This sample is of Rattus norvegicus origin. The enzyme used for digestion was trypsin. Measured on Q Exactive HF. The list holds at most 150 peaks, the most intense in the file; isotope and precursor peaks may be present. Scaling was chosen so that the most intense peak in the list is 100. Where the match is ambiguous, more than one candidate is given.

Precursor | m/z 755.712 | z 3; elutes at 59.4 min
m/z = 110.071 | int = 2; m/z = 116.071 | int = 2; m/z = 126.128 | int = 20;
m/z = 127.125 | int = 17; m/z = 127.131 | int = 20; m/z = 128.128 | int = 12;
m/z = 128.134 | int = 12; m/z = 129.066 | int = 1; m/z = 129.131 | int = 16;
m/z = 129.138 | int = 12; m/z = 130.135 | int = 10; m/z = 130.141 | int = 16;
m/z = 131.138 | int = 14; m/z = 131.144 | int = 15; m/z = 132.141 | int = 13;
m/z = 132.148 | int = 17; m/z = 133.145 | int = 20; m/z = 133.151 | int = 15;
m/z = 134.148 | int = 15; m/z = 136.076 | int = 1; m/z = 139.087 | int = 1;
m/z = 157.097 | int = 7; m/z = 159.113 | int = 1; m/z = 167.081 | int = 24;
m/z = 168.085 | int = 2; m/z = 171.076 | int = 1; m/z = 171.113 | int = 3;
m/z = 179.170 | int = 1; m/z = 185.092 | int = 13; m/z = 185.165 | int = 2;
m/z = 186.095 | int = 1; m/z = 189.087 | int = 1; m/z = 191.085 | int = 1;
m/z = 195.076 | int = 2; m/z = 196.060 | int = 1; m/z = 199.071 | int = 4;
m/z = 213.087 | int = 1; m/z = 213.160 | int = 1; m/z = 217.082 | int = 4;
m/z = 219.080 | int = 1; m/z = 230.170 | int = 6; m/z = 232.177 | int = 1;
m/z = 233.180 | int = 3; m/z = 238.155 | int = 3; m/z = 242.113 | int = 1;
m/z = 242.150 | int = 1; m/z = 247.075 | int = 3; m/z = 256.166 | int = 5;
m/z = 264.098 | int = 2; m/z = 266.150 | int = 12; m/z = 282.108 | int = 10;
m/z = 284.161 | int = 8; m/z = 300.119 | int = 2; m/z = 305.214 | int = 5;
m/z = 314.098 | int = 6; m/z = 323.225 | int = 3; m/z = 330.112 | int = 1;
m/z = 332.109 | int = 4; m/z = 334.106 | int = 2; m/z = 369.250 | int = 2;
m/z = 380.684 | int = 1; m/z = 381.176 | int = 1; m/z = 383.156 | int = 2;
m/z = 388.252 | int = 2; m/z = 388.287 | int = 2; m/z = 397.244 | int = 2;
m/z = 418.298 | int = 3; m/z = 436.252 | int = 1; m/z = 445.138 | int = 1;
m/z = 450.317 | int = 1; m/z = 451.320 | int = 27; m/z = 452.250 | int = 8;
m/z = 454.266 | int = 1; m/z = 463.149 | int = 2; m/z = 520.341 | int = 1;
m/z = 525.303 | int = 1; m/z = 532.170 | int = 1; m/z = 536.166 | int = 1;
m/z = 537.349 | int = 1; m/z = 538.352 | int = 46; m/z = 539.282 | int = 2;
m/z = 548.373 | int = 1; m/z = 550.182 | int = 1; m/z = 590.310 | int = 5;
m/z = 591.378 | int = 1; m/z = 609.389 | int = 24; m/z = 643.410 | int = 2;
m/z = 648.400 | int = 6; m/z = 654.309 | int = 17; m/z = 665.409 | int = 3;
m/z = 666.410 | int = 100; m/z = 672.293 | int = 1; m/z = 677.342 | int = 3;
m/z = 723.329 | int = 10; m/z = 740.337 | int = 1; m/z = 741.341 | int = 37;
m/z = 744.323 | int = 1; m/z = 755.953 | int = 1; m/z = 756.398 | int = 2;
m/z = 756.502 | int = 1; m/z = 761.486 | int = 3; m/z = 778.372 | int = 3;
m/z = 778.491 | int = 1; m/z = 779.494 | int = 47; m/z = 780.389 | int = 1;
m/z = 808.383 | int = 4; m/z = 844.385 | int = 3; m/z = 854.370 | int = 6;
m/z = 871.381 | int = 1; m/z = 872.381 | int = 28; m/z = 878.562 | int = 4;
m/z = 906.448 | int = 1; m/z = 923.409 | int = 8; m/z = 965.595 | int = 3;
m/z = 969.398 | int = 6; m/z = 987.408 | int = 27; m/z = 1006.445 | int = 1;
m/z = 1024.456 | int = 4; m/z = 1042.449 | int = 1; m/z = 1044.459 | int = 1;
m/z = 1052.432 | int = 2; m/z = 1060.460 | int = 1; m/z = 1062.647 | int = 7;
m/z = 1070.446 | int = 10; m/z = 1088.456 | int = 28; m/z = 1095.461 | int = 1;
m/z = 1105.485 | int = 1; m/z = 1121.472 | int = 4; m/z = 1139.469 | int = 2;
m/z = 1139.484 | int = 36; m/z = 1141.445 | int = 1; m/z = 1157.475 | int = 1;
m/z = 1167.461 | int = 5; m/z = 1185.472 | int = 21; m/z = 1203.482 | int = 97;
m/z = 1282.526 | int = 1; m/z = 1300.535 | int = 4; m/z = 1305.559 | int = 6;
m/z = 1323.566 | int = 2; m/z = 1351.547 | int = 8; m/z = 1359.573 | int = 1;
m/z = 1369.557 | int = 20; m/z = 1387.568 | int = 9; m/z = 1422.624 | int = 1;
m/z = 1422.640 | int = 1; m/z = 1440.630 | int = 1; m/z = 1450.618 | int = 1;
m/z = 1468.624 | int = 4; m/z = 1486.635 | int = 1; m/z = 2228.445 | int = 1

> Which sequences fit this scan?
#1 (tmtpro)-M(ox)SDSMDTDPSVLGASK(tmtpro)	99%

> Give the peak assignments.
[(451.320, "y1"), (538.352, "y2"), (609.389, "y3"), (666.410, "y4"), (779.494, "y5"), (878.562, "y6"), (965.595, "y7"), (1062.647, "y8"), (452.250, "b1"), (539.282, "b2"), (654.309, "b3"), (741.341, "b4"), (872.381, "b5"), (987.408, "b6"), (1088.456, "b7"), (1203.482, "b8"), (1300.535, "b9"), (1387.568, "b10"), (1486.635, "b11"), (520.341, "y2-H2O"), (591.378, "y3-H2O"), (648.400, "y4-H2O"), (761.486, "y5-H2O"), (590.310, "b3-CH4SO"), (677.342, "b4-CH4SO"), (723.329, "b4-H2O"), (808.383, "b5-CH4SO"), (854.370, "b5-H2O"), (923.409, "b6-CH4SO"), (969.398, "b6-H2O"), (1024.456, "b7-CH4SO"), (1070.446, "b7-H2O"), (1139.484, "b8-CH4SO"), (1185.472, "b8-H2O"), (1282.526, "b9-H2O"), (1323.566, "b10-CH4SO"), (1369.557, "b10-H2O"), (1422.640, "b11-CH4SO"), (1468.624, "b11-H2O"), (844.385, "a5"), (1060.460, "a7"), (1359.573, "a10"), (129.066, "internal GA"), (157.097, "internal PS-CO"), (167.081, "internal PS-H2O"), (171.113, "internal LG"), (185.092, "internal PS"), (185.165, "internal VL-CO"), (189.087, "internal DT-CO"), (191.085, "internal SM-CO"), (199.071, "internal DT-H2O"), (213.087, "internal DP"), (213.160, "internal VL"), (217.082, "internal DT"), (219.080, "internal SM"), (242.150, "internal LGA"), (247.075, "internal MD"), (266.150, "internal PSV-H2O"), (282.108, "internal DPS-H2O"), (284.161, "internal PSV"), (300.119, "internal DPS"), (314.098, "internal DTD-H2O"), (332.109, "internal DTD"), (334.106, "internal DSM"), (397.244, "internal PSVL"), (454.266, "internal PSVLG"), (463.149, "internal MDTD"), (525.303, "internal PSVLGA"), (305.214, "tag ion"), (126.128, "reporter"), (127.125, "reporter"), (127.131, "reporter"), (128.128, "reporter"), (128.134, "reporter"), (129.131, "reporter"), (129.138, "reporter"), (130.135, "reporter"), (130.141, "reporter"), (131.138, "reporter"), (131.144, "reporter"), (132.141, "reporter"), (132.148, "reporter"), (133.145, "reporter"), (133.151, "reporter"), (134.148, "reporter"), (168.085, "internal PS-H2O iso1"), (186.095, "internal PS iso1")]